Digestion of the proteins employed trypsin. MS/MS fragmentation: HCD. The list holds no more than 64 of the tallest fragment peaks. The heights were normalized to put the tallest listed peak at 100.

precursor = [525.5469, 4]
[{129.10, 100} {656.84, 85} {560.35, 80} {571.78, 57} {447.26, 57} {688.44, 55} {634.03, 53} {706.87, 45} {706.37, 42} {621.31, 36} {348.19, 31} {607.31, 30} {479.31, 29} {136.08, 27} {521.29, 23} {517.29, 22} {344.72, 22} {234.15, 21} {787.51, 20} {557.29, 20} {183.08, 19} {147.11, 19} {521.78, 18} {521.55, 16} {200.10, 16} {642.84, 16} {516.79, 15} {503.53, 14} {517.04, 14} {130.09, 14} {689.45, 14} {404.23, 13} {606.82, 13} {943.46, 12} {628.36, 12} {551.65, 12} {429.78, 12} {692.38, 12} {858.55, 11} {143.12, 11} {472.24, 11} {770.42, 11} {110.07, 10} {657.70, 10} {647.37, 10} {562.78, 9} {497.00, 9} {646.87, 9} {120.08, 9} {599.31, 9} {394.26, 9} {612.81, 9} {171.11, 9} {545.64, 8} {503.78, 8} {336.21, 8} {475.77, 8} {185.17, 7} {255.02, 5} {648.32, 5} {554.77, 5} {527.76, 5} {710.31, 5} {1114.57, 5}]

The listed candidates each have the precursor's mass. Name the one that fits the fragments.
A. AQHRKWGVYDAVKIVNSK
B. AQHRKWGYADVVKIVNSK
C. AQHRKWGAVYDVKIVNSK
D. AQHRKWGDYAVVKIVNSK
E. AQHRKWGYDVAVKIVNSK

Answer: E
Ion matches (b and y): 20 for A, 17 for B, 18 for C, 19 for D and 22 for E.

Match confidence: near certain, 99%
Matched peaks:
129.10 → y1-H2O
656.84 → b11(2+)
560.35 → y5
571.78 → b9(2+)
447.26 → y4
688.44 → y6
634.03 → y16(3+)
706.87 → b12(2+) M+1
706.37 → b12(2+)
621.31 → b10(2+)
348.19 → y3
479.31 → y9(2+)
136.08 → imm(Y)
521.29 → parent-NH3(4+)
344.72 → y6(2+)
234.15 → y2
787.51 → y7
183.08 → b2-NH3
147.11 → y1
521.55 → parent-NH3(4+) M+1
200.10 → b2
130.09 → y1-NH3
404.23 → b6(2+)
551.65 → b14(3+)
429.78 → y8(2+)
858.55 → y8
143.12 → int VA-CO
770.42 → b13(2+)
110.07 → imm(H)
647.37 → y12(2+) M+1
562.78 → b9-H2O(2+)
646.87 → y12(2+)
394.26 → y7(2+)
171.11 → int VA
336.21 → y6-NH3(2+)
475.77 → y16(4+)
648.32 → b11-NH3(2+)